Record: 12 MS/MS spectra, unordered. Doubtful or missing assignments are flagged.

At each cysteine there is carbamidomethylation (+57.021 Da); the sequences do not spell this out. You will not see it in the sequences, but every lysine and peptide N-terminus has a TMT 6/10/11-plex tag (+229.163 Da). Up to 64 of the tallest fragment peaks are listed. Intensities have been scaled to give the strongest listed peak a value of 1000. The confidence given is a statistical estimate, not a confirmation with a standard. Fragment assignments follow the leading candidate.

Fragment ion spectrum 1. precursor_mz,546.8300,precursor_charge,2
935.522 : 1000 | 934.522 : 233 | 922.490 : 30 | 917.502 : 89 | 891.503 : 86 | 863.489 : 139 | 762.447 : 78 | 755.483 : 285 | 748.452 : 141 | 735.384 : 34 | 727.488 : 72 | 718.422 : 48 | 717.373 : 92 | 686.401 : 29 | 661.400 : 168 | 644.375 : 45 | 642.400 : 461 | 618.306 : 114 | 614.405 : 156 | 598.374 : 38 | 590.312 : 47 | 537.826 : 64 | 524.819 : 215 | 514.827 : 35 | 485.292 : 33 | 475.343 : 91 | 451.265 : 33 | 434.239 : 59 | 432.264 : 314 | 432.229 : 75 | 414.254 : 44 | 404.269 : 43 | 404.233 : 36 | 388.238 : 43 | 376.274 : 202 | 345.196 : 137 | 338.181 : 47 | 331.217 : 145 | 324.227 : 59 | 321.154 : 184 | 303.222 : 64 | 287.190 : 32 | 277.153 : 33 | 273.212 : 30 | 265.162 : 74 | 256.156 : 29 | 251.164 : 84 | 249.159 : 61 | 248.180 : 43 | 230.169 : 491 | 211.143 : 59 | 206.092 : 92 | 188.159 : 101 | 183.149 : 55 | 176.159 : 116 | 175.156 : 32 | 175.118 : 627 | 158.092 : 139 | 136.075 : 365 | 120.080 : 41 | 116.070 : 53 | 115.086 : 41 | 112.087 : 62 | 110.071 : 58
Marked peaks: imm(R-NH3) 112.087 | imm(Y) 136.075 | y1-NH3 158.092 | y1 175.118 | whole tag 230.169 | a1 303.222 | y2-NH3 321.154 | PIL internal 324.227 | b1 331.217 | y2 338.181 | a2 404.269 | b2-H2O 414.254 | b2 432.264 | y3-NH3 434.239 | y3 451.265 | prec-H2O²⁺ 537.826 | a4 614.405 | b4 642.400 | y5-NH3 644.375 | y5 661.400 | a5 727.488 | b5 755.483 | y6 762.447
Proposed sequence: TTPILYR
Confidence: more likely than not
Other possibilities: none found

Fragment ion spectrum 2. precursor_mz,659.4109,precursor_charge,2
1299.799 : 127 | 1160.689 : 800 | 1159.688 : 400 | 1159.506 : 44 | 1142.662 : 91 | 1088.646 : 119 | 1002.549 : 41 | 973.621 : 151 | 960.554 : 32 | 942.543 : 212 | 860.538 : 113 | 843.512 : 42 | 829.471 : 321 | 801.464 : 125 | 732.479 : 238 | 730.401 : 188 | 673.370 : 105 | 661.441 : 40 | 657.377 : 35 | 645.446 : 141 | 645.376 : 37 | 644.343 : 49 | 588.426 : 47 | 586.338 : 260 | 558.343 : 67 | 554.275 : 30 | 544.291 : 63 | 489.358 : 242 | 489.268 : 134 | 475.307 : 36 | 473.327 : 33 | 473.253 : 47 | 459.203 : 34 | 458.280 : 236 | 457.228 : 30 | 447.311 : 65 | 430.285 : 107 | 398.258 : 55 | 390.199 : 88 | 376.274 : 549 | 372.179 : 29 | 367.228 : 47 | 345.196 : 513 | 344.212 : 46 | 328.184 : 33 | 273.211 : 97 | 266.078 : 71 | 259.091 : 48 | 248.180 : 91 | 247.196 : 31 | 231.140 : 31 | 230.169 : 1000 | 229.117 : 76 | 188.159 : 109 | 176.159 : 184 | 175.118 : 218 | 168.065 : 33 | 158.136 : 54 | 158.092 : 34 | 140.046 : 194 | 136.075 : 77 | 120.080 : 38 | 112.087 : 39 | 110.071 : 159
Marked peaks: whole tag 230.169 | b1 344.212 | y1 376.274 | b2 473.253 | y2 489.358 | b3 544.291 | b4 657.377 | y4 661.441 | b7 942.543
Proposed sequence: NEAITAIK
Confidence: more likely than not
Other possibilities: none found

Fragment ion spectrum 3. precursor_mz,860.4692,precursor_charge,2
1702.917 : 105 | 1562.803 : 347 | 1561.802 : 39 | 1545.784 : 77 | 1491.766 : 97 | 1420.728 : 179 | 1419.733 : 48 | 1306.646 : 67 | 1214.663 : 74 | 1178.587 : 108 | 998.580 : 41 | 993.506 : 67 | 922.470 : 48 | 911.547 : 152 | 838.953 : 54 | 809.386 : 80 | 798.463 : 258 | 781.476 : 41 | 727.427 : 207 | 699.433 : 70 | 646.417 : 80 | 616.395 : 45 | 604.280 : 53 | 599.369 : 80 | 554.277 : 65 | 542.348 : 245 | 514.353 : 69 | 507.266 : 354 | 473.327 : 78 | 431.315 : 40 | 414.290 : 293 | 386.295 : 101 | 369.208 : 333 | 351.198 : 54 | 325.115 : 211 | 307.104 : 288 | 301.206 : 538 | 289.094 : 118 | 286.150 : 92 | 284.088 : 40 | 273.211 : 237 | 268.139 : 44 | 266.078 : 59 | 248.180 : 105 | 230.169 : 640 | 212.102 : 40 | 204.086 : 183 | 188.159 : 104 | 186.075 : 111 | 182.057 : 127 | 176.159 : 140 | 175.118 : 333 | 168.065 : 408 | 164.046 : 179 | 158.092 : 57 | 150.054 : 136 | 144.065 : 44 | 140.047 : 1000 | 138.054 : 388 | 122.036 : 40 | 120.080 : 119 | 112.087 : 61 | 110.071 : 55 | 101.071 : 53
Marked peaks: no assignments
Proposed sequence: no confident match

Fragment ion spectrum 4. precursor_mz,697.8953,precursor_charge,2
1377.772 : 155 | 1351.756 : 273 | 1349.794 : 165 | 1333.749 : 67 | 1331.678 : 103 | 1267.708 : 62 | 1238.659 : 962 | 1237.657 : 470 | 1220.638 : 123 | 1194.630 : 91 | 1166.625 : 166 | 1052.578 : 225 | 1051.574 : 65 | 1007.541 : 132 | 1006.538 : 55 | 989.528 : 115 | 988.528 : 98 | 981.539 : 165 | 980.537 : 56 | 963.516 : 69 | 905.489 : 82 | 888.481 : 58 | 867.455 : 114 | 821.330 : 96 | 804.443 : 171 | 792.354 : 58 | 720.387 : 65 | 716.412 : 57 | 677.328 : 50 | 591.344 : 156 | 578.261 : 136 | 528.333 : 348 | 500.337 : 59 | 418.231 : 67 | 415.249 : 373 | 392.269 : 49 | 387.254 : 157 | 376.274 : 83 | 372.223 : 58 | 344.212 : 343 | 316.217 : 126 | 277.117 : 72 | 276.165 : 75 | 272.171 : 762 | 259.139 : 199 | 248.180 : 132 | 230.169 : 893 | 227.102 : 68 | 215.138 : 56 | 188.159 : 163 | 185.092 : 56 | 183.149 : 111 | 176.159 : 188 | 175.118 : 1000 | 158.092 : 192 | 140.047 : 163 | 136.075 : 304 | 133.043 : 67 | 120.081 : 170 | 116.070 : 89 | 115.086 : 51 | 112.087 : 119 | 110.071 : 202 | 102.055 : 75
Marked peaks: imm(E) 102.055 | imm(R-NH3) 112.087 | imm(F) 120.081 | y1-NH3 158.092 | y1 175.118 | whole tag 230.169 | y2-NH3 259.139 | y2 276.165 | a1 316.217 | b1 344.212 | y3-NH3 372.223 | a2 387.254 | b2 415.249 | a3 500.337 | b3 528.333 | y5 591.344 | y6 720.387 | b5 804.443 | y7 867.455 | b6 905.489 | y8-NH3 963.516 | y8 980.537 | b7-H2O 988.528 | b7-H2O 13C 989.528 | b7 1006.538 | y9 1051.574
Proposed sequence: NAIFETTLTR
Confidence: almost certain
Other possibilities: none found
Precursor mass error: -0.6 ppm
Protein: Sidoreflexin (NEMVEDRAFT_v1g98958, A7RZJ3)

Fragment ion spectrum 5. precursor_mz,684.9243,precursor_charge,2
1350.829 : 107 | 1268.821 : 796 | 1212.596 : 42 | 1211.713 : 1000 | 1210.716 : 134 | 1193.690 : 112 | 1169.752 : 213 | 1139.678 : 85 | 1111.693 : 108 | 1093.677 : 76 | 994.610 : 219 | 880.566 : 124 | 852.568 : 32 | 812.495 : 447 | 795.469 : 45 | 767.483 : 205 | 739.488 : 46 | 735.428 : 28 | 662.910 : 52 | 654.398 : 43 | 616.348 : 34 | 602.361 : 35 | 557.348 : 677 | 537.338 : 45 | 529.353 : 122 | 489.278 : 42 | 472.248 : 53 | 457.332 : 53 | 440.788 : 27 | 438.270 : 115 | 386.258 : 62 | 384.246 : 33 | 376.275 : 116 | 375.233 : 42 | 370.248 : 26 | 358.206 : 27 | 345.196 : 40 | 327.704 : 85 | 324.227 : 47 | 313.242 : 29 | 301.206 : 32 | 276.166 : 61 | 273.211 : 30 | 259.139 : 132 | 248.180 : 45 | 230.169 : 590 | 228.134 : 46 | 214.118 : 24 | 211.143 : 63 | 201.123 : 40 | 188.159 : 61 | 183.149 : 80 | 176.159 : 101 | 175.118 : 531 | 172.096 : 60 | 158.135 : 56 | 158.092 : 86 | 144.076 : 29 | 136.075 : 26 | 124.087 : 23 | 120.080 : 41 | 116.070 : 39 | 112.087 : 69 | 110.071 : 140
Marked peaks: no assignments
Proposed sequence: unassigned

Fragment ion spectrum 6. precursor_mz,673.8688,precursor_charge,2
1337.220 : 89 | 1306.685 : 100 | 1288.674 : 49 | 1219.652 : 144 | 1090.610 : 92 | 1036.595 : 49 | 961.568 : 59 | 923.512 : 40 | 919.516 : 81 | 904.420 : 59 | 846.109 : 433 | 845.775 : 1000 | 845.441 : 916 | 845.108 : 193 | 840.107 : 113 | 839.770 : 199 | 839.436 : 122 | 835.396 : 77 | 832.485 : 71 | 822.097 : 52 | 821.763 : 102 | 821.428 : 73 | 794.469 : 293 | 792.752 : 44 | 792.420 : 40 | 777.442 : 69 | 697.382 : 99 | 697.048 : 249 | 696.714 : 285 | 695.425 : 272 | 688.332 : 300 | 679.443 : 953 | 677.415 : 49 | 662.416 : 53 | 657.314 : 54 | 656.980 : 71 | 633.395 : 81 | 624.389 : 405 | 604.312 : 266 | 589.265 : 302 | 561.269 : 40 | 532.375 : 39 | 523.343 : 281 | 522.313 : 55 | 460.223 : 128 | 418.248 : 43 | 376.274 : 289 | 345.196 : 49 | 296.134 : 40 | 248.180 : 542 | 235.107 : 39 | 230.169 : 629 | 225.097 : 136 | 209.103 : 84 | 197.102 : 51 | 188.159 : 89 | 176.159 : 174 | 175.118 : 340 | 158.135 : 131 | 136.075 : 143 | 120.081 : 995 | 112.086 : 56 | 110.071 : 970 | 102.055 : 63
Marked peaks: no assignments
Proposed sequence: no peptide assigned

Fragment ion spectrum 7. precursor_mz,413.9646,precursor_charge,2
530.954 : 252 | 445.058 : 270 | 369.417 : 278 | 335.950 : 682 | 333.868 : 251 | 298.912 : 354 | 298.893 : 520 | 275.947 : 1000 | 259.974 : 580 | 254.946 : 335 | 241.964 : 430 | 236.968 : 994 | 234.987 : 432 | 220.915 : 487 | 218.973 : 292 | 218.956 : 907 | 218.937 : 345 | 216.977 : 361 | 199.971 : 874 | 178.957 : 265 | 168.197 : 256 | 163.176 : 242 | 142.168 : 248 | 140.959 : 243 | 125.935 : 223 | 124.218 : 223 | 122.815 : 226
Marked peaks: no assignments
Proposed sequence: no reliable match

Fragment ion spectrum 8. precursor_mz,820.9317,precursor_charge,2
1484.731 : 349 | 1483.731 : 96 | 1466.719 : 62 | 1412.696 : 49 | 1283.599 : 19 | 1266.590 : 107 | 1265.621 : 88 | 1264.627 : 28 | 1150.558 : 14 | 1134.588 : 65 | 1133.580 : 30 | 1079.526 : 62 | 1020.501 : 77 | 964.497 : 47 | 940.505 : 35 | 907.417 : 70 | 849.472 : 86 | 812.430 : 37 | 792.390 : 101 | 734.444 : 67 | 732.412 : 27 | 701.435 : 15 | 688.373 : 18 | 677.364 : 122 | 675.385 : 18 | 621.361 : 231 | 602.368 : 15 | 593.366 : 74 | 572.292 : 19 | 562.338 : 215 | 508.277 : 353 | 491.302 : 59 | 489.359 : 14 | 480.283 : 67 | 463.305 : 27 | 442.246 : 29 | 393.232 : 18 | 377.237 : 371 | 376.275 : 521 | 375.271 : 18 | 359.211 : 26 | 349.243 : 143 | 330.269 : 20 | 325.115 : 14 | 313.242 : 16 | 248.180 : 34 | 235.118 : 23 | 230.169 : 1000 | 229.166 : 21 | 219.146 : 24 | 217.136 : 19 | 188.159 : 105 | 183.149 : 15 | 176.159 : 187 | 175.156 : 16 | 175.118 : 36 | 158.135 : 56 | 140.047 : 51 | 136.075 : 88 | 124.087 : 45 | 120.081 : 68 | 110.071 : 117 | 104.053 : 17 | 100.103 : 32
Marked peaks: no assignments
Proposed sequence: unknown

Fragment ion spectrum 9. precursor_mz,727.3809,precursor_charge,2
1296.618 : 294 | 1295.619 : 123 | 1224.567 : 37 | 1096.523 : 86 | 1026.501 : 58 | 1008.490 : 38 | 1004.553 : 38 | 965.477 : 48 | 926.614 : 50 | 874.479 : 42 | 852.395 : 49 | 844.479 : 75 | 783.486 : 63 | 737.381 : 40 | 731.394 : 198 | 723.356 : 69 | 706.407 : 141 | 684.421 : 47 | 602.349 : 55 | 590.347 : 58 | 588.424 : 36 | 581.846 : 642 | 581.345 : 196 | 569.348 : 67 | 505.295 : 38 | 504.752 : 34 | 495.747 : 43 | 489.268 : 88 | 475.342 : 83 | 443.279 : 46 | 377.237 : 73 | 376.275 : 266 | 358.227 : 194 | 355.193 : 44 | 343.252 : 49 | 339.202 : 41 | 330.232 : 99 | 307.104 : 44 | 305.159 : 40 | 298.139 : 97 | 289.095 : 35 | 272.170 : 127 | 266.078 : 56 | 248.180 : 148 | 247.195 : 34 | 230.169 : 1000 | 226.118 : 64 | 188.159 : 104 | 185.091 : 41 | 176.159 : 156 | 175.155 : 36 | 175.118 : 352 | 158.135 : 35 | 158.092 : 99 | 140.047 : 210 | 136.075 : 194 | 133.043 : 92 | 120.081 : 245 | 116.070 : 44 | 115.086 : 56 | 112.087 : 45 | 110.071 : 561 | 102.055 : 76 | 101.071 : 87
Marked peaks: imm(Q) 101.071 | imm(E) 102.055 | imm(R-NH3) 112.087 | imm(F) 120.081 | imm(C(cam)) 133.043 | y1-NH3 158.092 | y1 175.118 | whole tag 230.169 | y2-NH3 305.159 | a1 330.232 | b1 358.227 | b2 489.268 | b3 602.349 | y5 723.356 | b4 731.394 | b5 844.479 | y6 852.395 | y7 965.477 | y8 1096.523
Proposed sequence: QMIEICQFR
Confidence: highly likely
Other possibilities: none found
Precursor mass error: +3.6 ppm
Protein: Uncharacterized protein (NEMVEDRAFT_v1g240030, A7RQV5)

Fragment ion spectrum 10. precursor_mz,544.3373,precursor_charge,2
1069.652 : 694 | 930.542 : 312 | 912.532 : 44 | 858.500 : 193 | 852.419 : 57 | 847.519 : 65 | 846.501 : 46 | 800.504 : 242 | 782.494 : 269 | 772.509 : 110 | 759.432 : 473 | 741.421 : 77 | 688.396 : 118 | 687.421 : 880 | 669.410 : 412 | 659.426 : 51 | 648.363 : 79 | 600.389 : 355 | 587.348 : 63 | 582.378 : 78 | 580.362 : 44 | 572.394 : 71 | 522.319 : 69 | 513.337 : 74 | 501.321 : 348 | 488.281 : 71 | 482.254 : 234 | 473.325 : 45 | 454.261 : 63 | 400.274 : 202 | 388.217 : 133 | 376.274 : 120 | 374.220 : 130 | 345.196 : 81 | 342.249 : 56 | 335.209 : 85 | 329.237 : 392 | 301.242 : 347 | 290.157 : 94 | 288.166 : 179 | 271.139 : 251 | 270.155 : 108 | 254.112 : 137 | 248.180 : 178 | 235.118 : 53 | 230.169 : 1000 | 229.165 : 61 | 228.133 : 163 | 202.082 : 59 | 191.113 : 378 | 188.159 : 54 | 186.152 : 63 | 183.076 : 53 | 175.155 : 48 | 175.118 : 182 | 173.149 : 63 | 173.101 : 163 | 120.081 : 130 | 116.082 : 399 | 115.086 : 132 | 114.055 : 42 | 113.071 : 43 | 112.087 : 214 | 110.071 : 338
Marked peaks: no assignments
Proposed sequence: unassigned

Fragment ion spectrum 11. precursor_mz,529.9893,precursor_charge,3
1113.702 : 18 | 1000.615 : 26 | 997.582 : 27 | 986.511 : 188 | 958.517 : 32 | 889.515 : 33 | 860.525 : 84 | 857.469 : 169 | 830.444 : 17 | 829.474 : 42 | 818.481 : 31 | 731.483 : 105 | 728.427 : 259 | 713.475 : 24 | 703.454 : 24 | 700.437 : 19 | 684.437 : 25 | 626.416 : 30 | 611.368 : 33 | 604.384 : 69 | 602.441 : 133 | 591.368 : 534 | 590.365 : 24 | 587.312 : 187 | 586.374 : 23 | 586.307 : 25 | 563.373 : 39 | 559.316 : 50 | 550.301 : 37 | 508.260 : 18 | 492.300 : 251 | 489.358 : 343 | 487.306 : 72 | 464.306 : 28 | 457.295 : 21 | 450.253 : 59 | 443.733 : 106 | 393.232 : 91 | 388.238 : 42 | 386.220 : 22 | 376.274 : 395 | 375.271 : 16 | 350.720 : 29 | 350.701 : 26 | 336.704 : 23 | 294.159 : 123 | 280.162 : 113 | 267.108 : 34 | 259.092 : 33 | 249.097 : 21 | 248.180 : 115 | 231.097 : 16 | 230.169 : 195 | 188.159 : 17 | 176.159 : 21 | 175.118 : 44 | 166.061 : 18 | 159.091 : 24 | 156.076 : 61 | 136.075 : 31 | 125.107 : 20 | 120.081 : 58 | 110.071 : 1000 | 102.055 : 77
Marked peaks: imm(E) 102.055 | imm(H) 110.071 | imm(Y) 136.075 | whole tag 230.169 | EE-CO internal 231.097 | HE-H2O internal 249.097 | EE internal 259.092 | HE internal 267.108 | y1 376.274 | b1 393.232 | a2 464.306 | y2 489.358 | b2 492.300 | b7²⁺ 550.301 | a3 563.373 | b3 591.368 | y3 602.441 | a4 700.437 | y4-H2O 713.475 | b4 728.427 | y4 731.483 | a5 829.474 | b5 857.469 | y5 860.525 | a6 958.517 | b6 986.511 | y6 997.582
Proposed sequence: YVVHEELIK
Confidence: almost certain
Other possibilities: none found
Precursor mass error: +1.4 ppm

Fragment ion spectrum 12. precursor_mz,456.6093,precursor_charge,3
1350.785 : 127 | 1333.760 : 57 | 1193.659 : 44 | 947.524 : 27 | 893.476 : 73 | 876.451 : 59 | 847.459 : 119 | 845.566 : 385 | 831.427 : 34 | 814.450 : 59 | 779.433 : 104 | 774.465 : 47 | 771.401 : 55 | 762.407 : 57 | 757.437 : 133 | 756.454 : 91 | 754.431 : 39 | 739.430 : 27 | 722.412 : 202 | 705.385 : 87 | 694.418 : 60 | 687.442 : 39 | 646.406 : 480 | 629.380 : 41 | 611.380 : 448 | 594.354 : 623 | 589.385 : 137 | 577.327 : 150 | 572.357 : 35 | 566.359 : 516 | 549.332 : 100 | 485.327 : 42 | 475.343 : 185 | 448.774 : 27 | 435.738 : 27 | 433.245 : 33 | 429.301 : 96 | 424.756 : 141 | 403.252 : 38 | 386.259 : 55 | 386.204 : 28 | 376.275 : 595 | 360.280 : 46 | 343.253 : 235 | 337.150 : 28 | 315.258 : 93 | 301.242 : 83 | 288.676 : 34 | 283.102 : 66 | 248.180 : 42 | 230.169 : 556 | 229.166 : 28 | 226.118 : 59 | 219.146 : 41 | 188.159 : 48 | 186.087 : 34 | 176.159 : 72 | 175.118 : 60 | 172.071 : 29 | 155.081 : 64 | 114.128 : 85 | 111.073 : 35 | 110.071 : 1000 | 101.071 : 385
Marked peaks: imm(Q) 101.071 | imm(H) 110.071 | imm(H) 13C 111.073 | GN internal 172.071 | QG internal 186.087 | whole tag 230.169 | b3-H2O²⁺ 288.676 | a1 315.258 | b1 343.253 | y1 376.275 | a2 429.301 | y2 475.343 | a3 566.359 | y3-NH3 572.357 | b3-NH3 577.327 | y3 589.385 | b3 594.354 | y4-NH3 629.380 | y4 646.406 | a4 694.418 | b4-NH3 705.385 | b4 722.412 | y5-NH3 757.437 | b5-NH3 762.407 | y5 774.465 | b5 779.433 | b6-NH3 876.451 | b6 893.476
Proposed sequence: INHQGNVK
Confidence: highly likely
Other possibilities: none found
Precursor mass error: -1.9 ppm

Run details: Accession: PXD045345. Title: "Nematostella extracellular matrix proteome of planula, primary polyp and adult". The sample originates from Nematostella vectensis. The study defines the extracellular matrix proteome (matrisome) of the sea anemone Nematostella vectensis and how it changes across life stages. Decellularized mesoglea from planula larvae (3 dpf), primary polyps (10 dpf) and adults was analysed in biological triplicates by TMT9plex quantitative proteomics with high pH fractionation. Digestion protease: trypsin. For these measurements the instrument was Q Exactive.